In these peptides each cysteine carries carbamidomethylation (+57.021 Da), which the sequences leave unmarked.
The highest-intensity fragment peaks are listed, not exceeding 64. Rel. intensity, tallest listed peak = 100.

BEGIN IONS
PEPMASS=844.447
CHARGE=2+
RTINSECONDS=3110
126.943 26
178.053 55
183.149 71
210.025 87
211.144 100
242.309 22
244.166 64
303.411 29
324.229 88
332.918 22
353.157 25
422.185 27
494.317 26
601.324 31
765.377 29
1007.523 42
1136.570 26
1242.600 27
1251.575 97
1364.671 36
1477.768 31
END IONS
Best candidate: LPLIDESTAFGTQAPK, strong, 90%
Calculated monoisotopic mass: 1686.8829 Da; Intensity explained: 61%; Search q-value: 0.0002; Order not shown by the fragments: L1-P2, S7-F10, G11-A14, P15-K16
Peak assignments: a2 (183.149); b2 (211.144); y2 (244.166); b3 (324.229); y6 (601.324); y10 (1007.523); y11 (1136.570); y12 (1251.575); y13 (1364.671); y14 (1477.768)

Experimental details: Proteins were subjected to digestion with trypsin. For these measurements the instrument was Q Exactive and fragmentation was done by HCD.